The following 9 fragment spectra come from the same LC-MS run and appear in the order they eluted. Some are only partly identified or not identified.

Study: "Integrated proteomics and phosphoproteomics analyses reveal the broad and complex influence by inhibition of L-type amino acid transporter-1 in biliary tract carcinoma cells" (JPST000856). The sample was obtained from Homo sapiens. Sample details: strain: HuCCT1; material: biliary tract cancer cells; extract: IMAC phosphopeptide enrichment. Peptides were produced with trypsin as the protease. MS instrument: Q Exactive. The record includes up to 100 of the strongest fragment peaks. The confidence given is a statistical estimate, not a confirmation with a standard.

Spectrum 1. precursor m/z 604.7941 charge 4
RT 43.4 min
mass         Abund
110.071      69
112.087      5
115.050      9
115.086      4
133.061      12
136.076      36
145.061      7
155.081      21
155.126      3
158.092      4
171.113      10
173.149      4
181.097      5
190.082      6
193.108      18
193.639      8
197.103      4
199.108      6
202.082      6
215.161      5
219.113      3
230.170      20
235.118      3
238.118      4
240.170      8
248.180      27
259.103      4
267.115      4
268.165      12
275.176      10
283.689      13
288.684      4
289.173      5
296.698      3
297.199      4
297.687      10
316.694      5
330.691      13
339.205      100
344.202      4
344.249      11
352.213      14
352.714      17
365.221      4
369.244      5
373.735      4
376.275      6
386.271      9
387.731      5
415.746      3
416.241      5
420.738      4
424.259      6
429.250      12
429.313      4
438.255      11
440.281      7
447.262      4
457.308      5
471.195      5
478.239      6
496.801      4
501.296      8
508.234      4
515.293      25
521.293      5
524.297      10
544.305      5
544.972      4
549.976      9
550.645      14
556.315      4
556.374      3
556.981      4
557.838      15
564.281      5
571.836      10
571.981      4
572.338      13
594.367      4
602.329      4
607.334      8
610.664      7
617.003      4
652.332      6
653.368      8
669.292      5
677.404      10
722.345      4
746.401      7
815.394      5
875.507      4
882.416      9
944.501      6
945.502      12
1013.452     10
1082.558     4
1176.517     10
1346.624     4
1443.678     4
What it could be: {"[+229.1629]-RAHT[+79.9663]PTPGIYMGRPTHSGGGG": "99%"}
Calculated mass: 2415.1470 Da | Mass error: +0.1 ppm | Share of listed intensity explained: 58% | Measured neutral mass: 2415.147 Da | Residues whose order the peaks leave open: T4-T6, G12-R13, P14-T15, H16-G18
Explained peaks: 339.205 is b4-H3PO4^2+, 110.071 is immonium H, 136.076 is immonium Y, 515.293 is b8-H3PO4^2+, 155.081 is PG internal, 230.170 is cleaved tag, 572.338 is b9-H3PO4^2+ isotope, 268.165 is PGI internal, 133.061 is y2, 438.255 is b6-H3PO4^2+, 571.836 is b9-H3PO4^2+, 1013.452 is y11, 297.687 is b3^2+, 1176.517 is y12, 677.404 is b4-H3PO4, 171.113 is GI internal, 386.271 is b1, 882.416 is y10, 115.050 is y2-H2O, 193.639 is b1^2+, 653.368 is b10-H3PO4^2+, 145.061 is SG internal, 440.281 is b2-NH3, 478.239 is b6-H2O^2+, 202.082 is SGG internal, 190.082 is y3, 199.108 is PT internal, 564.281 is b8^2+, 289.173 is b3-NH3^2+, 669.292 is y8, 112.087 is immonium R-NH3, 181.097 is PT-H2O internal, 471.195 is y6, 387.731 is b5-H3PO4^2+, 457.308 is b2, 429.313 is a2, 259.103 is SGGG internal, 722.345 is y15^2+, 594.367 is b3, 875.507 is b6-H3PO4, 1346.624 is y14, 508.234 is YMGR internal, 1443.678 is y15, 288.684 is b3-H2O^2+

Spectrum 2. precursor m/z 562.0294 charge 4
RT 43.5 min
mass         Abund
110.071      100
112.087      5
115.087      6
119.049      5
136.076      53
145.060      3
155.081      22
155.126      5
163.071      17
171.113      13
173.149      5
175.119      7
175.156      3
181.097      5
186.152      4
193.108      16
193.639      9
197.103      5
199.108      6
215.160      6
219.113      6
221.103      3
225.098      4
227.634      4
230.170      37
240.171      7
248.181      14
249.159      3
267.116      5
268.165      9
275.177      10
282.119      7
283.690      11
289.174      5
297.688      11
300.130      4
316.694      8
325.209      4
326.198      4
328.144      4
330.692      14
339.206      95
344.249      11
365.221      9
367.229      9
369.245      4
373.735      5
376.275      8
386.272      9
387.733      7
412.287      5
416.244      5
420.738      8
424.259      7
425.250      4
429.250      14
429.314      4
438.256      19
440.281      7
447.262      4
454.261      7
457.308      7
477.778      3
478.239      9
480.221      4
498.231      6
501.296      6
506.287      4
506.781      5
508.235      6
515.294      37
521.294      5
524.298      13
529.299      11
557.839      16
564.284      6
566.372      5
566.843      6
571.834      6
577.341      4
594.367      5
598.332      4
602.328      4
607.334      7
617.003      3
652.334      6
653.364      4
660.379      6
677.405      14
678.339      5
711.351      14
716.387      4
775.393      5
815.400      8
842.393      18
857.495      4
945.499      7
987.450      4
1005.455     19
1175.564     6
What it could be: {"[+229.1629]-RAHT[+79.9663]PTPGIYMGRPTHSG": "99%"}
Calculated mass: 2244.0826 Da | Mass error: +2.6 ppm | Share of listed intensity explained: 62% | Measured neutral mass: 2244.088 Da | Residues whose order the peaks leave open: T4-P7, G12-R13, P14-T15, S17-G18
Explained peaks: 110.071 is immonium H, 339.206 is b4-H3PO4^2+, 136.076 is immonium Y, 230.170 is cleaved tag, 515.294 is b8-H3PO4^2+, 155.081 is PG internal, 1005.455 is y9, 438.256 is b6-H3PO4^2+, 842.393 is y8, 163.071 is y2, 711.351 is y7, 677.405 is b4-H3PO4, 171.113 is GI internal, 297.688 is b3^2+, 193.639 is b1^2+, 478.239 is b6-H2O^2+, 386.272 is b1, 268.165 is PGI internal, 282.119 is y3-H2O, 457.308 is b2, 387.733 is b5-H3PO4^2+, 440.281 is b2-NH3, 199.108 is PT internal, 508.235 is YMGR internal, 498.231 is y5, 571.834 is b9-H3PO4^2+, 564.284 is b8^2+, 1175.564 is y11, 289.174 is b3-NH3^2+, 594.367 is b3, 112.087 is immonium R-NH3, 181.097 is PT-H2O internal, 197.103 is HS-CO internal, 566.372 is a3, 429.314 is a2, 987.450 is y9-H2O, 225.098 is HS internal, 653.364 is b10-H3PO4^2+, 300.130 is y3, 480.221 is y5-H2O, 577.341 is b3-NH3, 145.060 is y2-H2O

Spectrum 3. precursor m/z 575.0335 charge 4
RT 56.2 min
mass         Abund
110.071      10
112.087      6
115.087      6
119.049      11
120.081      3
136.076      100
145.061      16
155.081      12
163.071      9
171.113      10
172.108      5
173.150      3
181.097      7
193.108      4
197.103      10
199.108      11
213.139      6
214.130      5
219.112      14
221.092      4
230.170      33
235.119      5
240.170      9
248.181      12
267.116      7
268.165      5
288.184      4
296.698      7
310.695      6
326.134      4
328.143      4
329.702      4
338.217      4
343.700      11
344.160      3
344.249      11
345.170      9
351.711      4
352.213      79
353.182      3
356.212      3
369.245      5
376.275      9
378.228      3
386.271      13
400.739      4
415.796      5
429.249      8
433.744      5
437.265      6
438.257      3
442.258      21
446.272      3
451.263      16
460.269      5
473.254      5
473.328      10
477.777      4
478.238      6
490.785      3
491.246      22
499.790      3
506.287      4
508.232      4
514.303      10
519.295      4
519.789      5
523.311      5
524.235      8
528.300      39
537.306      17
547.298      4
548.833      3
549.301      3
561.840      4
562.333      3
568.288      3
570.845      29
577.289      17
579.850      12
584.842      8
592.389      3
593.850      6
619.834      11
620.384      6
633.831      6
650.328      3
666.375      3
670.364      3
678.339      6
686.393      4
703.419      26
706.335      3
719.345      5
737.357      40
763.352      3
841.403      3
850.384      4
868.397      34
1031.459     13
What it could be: {"[+229.1629]-RPHT[+79.9663]PTPGIYMGRPTYGS": "99%"}
Calculated mass: 2296.1027 Da | Mass error: +1.0 ppm | Share of listed intensity explained: 61% | Measured neutral mass: 2296.105 Da | Residues whose order the peaks leave open: P2-H3, T4-G8, G12-R13, P14-T15, G17-S18
Explained peaks: 136.076 is immonium Y, 352.213 is b4-H3PO4^2+, 737.357 is y7, 528.300 is b8-H3PO4^2+, 868.397 is y8, 230.170 is cleaved tag, 703.419 is b4-H3PO4, 491.246 is b6-H2O^2+, 577.289 is b8^2+, 451.263 is b6-H3PO4^2+, 145.061 is y2-H2O, 386.271 is b1, 1031.459 is y9, 155.081 is PG internal, 199.108 is PT internal, 110.071 is immonium H, 171.113 is GI internal, 163.071 is y2, 345.170 is MGR internal, 584.842 is b9-H3PO4^2+, 524.235 is y5, 181.097 is PT-H2O internal, 310.695 is b3^2+, 620.384 is b3, 112.087 is immonium R-NH3, 633.831 is b9^2+, 214.130 is GR internal, 268.165 is PGI internal, 235.119 is PH internal, 719.345 is y7-H2O, 508.232 is YMGR internal, 326.134 is y3, 400.739 is b5-H3PO4^2+, 221.092 is YG internal, 850.384 is y8-H2O, 499.790 is b7-H3PO4^2+, 353.182 is PTPG internal, 666.375 is b10-H3PO4^2+, 592.389 is a3, 568.288 is b8-H2O^2+

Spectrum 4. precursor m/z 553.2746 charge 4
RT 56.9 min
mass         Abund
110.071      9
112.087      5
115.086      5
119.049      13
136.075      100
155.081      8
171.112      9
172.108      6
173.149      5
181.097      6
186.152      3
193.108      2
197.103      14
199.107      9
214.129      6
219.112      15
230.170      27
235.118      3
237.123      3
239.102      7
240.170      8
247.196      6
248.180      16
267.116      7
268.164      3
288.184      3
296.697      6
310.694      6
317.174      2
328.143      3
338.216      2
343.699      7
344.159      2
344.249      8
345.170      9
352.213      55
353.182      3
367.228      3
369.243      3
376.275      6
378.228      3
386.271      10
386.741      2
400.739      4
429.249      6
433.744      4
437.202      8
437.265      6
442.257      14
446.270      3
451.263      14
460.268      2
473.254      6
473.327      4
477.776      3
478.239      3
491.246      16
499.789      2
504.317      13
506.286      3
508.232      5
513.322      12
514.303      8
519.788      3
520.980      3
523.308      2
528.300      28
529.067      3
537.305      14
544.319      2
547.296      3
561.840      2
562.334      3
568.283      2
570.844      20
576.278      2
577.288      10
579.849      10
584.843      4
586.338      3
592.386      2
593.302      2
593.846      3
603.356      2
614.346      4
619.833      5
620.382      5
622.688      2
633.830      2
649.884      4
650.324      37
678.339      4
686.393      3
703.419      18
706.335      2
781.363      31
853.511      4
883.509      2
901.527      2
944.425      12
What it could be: {"[+229.1629]-RPHT[+79.9663]PTPGIYMGRPTYG": "99%"}
Calculated mass: 2209.0706 Da | Mass error: -0.6 ppm | Share of listed intensity explained: 58% | Measured neutral mass: 2209.069 Da | Residues whose order the peaks leave open: P2-H3, T4-G8, P14-T15, Y16-G17
Explained peaks: 136.075 is immonium Y, 352.213 is b4-H3PO4^2+, 650.324 is y6, 781.363 is y7, 528.300 is b8-H3PO4^2+, 230.170 is cleaved tag, 703.419 is b4-H3PO4, 491.246 is b6-H2O^2+, 451.263 is b6-H3PO4^2+, 944.425 is y8, 577.288 is b8^2+, 386.271 is b1, 199.107 is PT internal, 171.112 is GI internal, 345.170 is MGR internal, 110.071 is immonium H, 155.081 is PG internal, 437.202 is y4, 239.102 is y2, 214.129 is GR internal, 181.097 is PT-H2O internal, 310.694 is b3^2+, 508.232 is YMGR internal, 620.382 is b3, 112.087 is immonium R-NH3, 400.739 is b5-H3PO4^2+, 584.843 is b9-H3PO4^2+, 235.118 is PH internal, 353.182 is PTPG internal, 268.164 is PGI internal, 576.278 is y5-NH3, 499.789 is b7-H3PO4^2+, 603.356 is b3-NH3, 593.302 is y5, 633.830 is b9^2+, 592.386 is a3, 568.283 is b8-H2O^2+

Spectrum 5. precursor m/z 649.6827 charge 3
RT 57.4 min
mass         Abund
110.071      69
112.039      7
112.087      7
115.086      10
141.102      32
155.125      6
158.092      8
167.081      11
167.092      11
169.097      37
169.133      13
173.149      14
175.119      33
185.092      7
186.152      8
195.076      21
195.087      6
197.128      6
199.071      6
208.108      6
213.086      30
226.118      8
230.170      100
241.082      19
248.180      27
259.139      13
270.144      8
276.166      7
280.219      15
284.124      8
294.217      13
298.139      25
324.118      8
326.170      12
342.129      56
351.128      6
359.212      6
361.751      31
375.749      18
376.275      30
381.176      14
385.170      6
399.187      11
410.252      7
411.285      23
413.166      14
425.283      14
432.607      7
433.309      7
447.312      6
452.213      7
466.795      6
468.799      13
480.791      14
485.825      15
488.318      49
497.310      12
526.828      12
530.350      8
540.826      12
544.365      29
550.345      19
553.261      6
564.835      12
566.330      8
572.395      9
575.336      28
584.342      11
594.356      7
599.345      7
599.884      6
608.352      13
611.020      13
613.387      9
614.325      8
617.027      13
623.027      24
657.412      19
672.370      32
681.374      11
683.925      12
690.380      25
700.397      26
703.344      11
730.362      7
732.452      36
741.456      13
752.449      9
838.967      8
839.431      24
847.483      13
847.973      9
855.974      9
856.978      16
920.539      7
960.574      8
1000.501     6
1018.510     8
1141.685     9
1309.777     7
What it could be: {"[+229.1629]-K[+229.1629]YVSGSS[+79.9663]PDLVTR": "98%"}
Calculated mass: 1946.0280 Da | Mass error: -0.9 ppm | Share of listed intensity explained: 25% | Measured neutral mass: 1946.026 Da | Residues whose order the peaks leave open: P8-D9, L10-V11
Explained peaks: 230.170 is cleaved tag, 488.318 is y4, 175.119 is y1, 575.336 is b7-H3PO4^2+, 700.397 is y6, 375.749 is b2^2+, 425.283 is b3^2+, 617.027 is parent-H3PO4^3+, 294.217 is b1^2+, 468.799 is b4^2+, 259.139 is y2-NH3, 497.310 is b5^2+, 540.826 is b6^2+, 681.374 is b9-H3PO4^2+, 158.092 is y1-NH3, 276.166 is y2, 730.362 is b9^2+, 112.087 is immonium R-NH3, 1000.501 is y10-H3PO4

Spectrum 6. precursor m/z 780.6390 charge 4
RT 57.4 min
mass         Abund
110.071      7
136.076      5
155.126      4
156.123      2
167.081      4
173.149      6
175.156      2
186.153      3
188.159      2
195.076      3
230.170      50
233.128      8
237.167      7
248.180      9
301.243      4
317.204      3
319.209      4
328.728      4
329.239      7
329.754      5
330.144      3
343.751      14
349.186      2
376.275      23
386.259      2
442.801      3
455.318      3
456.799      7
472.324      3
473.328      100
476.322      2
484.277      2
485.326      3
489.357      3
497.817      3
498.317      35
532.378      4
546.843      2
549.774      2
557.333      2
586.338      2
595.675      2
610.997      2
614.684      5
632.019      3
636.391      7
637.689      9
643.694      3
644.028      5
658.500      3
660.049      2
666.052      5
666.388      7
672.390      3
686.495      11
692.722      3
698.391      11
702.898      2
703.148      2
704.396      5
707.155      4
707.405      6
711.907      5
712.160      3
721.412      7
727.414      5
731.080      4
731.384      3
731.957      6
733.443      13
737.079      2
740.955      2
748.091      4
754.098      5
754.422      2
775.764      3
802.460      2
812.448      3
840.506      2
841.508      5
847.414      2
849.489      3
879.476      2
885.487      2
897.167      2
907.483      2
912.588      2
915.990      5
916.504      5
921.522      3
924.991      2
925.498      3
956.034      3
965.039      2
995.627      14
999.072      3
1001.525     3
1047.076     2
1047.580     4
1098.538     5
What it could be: unknown
Measured neutral mass: 3118.527 Da

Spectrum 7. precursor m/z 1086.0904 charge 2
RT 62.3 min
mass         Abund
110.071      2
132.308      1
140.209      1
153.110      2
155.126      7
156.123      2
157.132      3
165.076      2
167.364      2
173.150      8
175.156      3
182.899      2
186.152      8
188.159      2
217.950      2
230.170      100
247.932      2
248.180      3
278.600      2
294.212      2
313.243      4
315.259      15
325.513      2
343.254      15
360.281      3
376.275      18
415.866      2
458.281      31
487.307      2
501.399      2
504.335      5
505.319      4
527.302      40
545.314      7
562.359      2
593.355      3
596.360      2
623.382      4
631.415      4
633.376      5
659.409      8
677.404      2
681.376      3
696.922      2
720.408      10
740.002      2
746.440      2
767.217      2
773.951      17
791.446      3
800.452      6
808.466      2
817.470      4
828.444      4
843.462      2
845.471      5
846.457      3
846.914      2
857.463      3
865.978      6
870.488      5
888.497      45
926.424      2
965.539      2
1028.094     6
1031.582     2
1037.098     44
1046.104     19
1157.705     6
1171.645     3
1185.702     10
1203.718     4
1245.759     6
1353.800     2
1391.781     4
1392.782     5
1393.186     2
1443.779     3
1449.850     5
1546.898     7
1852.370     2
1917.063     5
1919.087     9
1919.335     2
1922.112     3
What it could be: {"[+229.1629]-IDSPGFK[+229.1629]PAS[+79.9663]Q[+0.9840]QK[+229.1629]": "45%", "[+229.1629]-IDSPGFK[+229.1629]PAS[+79.9663]QQ[+0.9840]K[+229.1629]": "45%"}
Measured neutral mass: 2170.166 Da
Explained peaks under the best match: 230.170 is cleaved tag, 1037.098 is parent-H3PO4^2+, 527.302 is b3-H2O, 458.281 is b2, 376.275 is y1, 343.254 is b1, 315.259 is a1, 1185.702 is b7-H2O, 659.409 is PGFK[+229.1629] internal, 545.314 is b3, 865.978 is y12-H3PO4^2+, 870.488 is y6-H3PO4, 504.335 is y2, 633.376 is y3, 828.444 is b6-H2O, 1203.718 is b7, 593.355 is b7-H2O^2+, 681.376 is b5-H2O, 857.463 is y11^2+, 846.457 is b6, 1353.800 is b9-H2O, 487.307 is y2-NH3, 562.359 is GFK[+229.1629] internal, 808.466 is y11-H3PO4^2+, 677.404 is b9-H2O^2+

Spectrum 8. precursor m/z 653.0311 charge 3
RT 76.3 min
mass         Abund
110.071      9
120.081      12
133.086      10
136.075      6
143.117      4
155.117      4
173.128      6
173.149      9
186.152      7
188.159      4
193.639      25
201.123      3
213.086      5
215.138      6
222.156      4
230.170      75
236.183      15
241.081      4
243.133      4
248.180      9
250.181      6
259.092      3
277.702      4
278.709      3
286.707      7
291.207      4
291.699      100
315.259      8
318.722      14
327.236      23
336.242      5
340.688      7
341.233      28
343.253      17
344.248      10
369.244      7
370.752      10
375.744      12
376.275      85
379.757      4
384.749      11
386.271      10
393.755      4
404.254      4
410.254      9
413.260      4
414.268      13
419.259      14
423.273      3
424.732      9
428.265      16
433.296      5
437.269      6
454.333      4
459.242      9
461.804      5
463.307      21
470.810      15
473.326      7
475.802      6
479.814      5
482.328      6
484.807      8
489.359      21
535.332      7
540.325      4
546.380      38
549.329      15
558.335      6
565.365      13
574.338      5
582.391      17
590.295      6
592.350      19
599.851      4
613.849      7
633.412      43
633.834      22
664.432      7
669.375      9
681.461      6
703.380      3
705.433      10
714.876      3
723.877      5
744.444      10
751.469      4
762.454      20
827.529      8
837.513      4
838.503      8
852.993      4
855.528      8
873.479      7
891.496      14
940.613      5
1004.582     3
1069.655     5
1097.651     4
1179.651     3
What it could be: {"[+229.1629]-RLTVSS[+79.9663]LQ[+0.9840]ESGLK[+229.1629]": "55%", "[+229.1629]-RLT[+79.9663]VSSLQESGLK[+229.1629] at M+1": "30%"}
Measured neutral mass: 1956.071 Da
Explained peaks under the best match: 291.699 is b3-H2O^2+, 376.275 is y1, 230.170 is cleaved tag, 633.412 is y4, 546.380 is y3, 341.233 is b4-H2O^2+, 193.639 is b1^2+, 489.359 is y2, 762.454 is y5, 582.391 is b3-H2O, 428.265 is b6-H3PO4^2+, 549.329 is b8-H3PO4^2+, 891.496 is y6, 384.749 is b5-H2O^2+, 386.271 is b1, 744.444 is y5-H2O, 484.807 is b7-H3PO4^2+, 855.528 is b6-H3PO4, 613.849 is b9-H3PO4^2+, 873.479 is y6-H2O, 482.328 is b2-NH3, 173.128 is TV-CO internal, 681.461 is b4-H2O, 250.181 is b2^2+, 215.138 is LT internal, 393.755 is b5^2+, 243.133 is LQ[+0.9840] internal, 1097.651 is b8-H3PO4, 241.081 is Q[+0.9840]E-H2O internal, 1004.582 is y7, 201.123 is TV internal, 259.092 is Q[+0.9840]E internal

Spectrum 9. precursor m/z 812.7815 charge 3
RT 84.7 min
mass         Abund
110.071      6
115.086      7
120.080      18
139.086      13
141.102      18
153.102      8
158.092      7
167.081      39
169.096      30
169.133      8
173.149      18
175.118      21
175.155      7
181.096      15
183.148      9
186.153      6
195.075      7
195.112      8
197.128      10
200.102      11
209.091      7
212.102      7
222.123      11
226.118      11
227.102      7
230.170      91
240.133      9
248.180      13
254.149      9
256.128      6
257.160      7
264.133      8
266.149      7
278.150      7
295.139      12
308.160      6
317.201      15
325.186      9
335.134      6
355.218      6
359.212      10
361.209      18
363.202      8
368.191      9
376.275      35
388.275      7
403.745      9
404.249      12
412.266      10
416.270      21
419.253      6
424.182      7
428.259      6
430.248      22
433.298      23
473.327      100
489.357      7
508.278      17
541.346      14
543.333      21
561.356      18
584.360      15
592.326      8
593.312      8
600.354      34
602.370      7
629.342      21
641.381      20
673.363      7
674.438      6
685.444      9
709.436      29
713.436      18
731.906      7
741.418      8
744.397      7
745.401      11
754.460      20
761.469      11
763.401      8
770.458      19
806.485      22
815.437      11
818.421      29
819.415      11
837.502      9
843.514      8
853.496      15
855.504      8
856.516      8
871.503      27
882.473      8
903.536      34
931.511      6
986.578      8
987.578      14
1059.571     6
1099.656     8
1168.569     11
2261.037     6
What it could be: {"[+229.1629]-SVPAGLTLQSVS[+79.9663]PQSLQGK[+229.1629] at M+1": "70%", "[+229.1629]-SVPAGLTLQS[+79.9663]VSPQSLQGK[+229.1629] at M+1": "25%"}
Localization is not certain.
Measured neutral mass: 2435.323 Da (M+1 peak)
Explained peaks under the best match: 230.170 is cleaved tag, 376.275 is y1, 433.298 is y2, 416.270 is b2, 641.381 is b5, 754.460 is b6, 561.356 is y3, 584.360 is b4, 317.201 is b1, 987.578 is y7 isotope, 761.469 is y5, 837.502 is b7-H2O, 986.578 is y7, 855.504 is b7, 388.275 is a2, 674.438 is y4